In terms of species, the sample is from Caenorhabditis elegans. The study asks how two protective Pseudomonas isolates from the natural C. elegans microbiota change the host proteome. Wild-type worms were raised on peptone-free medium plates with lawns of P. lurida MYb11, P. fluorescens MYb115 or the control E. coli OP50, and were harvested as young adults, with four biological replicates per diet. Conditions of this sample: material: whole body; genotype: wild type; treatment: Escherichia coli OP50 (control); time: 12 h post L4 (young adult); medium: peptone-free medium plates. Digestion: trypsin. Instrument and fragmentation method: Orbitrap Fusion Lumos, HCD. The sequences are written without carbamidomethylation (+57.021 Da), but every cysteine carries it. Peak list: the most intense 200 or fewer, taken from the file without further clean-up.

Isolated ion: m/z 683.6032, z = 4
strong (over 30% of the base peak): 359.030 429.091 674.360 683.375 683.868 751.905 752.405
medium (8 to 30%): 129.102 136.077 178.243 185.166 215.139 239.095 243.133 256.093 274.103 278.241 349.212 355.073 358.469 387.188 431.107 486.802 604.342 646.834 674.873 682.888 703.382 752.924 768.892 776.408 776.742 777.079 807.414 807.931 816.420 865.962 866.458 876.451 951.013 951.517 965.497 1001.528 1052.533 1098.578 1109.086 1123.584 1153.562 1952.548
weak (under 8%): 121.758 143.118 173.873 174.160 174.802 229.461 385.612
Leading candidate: GSELQGASTGLVEPLGHDGEHVVITTK
Confidence: 90%
Runners-up: nothing close
Modified residues: none; Chemical formula: C117H191N33O42; Monoisotopic mass: 2730.3824 Da; Mass error: +0.5 ppm; Matched intensity: 40%; Cleavages seen: 12 of 26; Source protein: Pre-rRNA-processing protein pro-1 (pro-1, Q22006); Position in protein: 48-74; Species: Caenorhabditis elegans; Measured neutral mass: 2730.384 Da; Order not shown by the fragments: G1-E3, G6-S8, G10-L11, G16-H17, D18-I24, T25-K27
Peak assignments: y1-H2O 129.102; b3-H2O 256.093; b3 274.103; y3 349.212; b4 387.188; y12++ 646.834; y13++ 703.382; y14++ 751.905; y14++ M+1 752.405; y15-H2O++ 807.414; y15++ 816.420; y16++ 865.962; y16++ M+1 866.458; y18++ 951.013; y18++ M+1 951.517; y19++ 1001.528; y10 1098.578; y22++ 1109.086